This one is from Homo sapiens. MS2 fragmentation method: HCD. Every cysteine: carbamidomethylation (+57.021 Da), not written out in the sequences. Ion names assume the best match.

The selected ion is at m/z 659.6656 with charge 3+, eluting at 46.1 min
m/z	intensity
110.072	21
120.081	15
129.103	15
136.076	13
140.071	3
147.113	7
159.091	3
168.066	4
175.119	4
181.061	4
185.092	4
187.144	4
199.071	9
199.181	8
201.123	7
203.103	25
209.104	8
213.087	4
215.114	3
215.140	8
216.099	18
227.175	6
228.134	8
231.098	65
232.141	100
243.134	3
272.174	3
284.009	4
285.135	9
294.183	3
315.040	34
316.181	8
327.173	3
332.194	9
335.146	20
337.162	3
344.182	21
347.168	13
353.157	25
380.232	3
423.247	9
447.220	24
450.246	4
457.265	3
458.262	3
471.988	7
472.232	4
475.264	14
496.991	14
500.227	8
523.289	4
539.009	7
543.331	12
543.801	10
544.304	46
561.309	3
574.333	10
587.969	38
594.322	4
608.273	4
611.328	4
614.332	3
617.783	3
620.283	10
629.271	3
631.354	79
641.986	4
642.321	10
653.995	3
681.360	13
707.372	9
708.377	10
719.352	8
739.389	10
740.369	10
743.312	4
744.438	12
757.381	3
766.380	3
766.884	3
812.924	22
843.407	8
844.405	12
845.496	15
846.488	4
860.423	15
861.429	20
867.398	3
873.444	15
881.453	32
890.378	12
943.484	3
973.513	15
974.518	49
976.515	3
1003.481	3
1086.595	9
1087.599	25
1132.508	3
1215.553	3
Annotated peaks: 110.072 [immonium H], 120.081 [immonium F], 175.119 [y1], 187.144 [int. TI-CO], 199.071 [b2-NH3], 203.103 [int. ET-CO], 213.087 [int. ET-H2O], 215.114 [y2-NH3], 215.140 [int. TI], 216.099 [b2], 231.098 [int. ET], 232.141 [y2], 243.134 [int. LE], 285.135 [int. HF], 316.181 [y6++], 335.146 [b3-H2O], 344.182 [int. LET], 347.168 [y3], 353.157 [b3], 423.247 [y8++], 457.265 [int. LETI], 472.232 [a4], 475.264 [y4], 500.227 [b4], 574.333 [y5], 587.969 [y15+++], 608.273 [b10-H2O++], 614.332 [y6-NH3], 629.271 [b5], 631.354 [y6], 653.995 [prec-NH3+++], 739.389 [y13++], 743.312 [b6], 744.438 [y7], 812.924 [y14++], 881.453 [y15++], 890.378 [b7], 1132.508 [b9], 1215.553 [b10-H2O]
Peptide: SQHFENFLETIGVKDGR
Probability: 0.99
Precursor mass error: -0.1 ppm; Matched intensity: 53%; Cleavages seen: 14 of 16; Protein: Cerebral cavernous malformations 2 protein (CCM2, Q9BSQ5); Location: 362-378; Order not fixed by the main ion series: S1-Q2, L8-E9